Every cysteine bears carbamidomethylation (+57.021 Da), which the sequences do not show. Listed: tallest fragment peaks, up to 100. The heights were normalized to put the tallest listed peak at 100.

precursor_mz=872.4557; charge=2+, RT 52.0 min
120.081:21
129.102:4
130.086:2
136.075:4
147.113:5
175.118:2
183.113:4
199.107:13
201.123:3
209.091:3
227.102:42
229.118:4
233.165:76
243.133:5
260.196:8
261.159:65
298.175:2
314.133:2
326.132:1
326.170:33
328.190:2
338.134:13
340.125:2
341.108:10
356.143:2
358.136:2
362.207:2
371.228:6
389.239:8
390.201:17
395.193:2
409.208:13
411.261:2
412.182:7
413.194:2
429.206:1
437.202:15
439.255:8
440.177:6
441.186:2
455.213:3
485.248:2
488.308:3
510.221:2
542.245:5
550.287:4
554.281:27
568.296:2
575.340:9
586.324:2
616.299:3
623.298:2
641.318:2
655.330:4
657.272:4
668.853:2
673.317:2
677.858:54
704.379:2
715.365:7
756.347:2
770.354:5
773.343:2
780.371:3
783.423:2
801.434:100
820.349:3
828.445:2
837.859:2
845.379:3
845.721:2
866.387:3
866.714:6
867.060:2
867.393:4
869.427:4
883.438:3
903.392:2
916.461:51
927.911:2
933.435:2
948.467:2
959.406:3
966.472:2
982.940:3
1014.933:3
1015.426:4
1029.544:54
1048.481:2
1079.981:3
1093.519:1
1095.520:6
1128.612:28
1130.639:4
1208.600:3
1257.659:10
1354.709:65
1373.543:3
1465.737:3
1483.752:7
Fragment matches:
147.11  y1
260.20  y2
389.24  y3
488.31  y4
575.34  y5
704.38  y6
801.43  y7
916.46  y8
1029.54  y9
1128.61  y10
1257.66  y11
1354.71  y12
677.86  y12(2+)
1483.75  y13
261.16  b2
390.20  b3
616.30  b5
715.37  b6
828.45  b7
129.10  y1-H2O
130.09  y1-NH3
371.23  y3-H2O
783.42  y7-H2O
668.85  y12-H2O(2+)
1465.74  y13-H2O
233.17  a2
362.21  a3
199.11  internal EP-CO
201.12  internal EV-CO
209.09  internal EP-H2O
227.10  internal EP
229.12  internal EV
243.13  internal LE
314.13  internal PES
326.17  internal PEV
338.13  internal EPE-H2O
356.14  internal EPE
439.26  internal PEVL
455.21  internal EPEV
542.25  internal PESVE
554.28  internal PEVLD
655.33  internal PESVEL
120.08  immonium F
Sequence: FLEPEVLDPESVELK
Estimated probability: 0.99
PTMs: none
Elemental formula: C80H126N16O27
Monoisotopic mass: 1742.8978 Da
Bonds covered: 13 of 14
From protein: Flap endonuclease 1 (FEN1, P39748)
Protein positions: 283-297
Taxon: Homo sapiens
Order taken from the database: F1-L2

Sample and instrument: Sample: Homo sapiens. MS/MS fragmentation: HCD.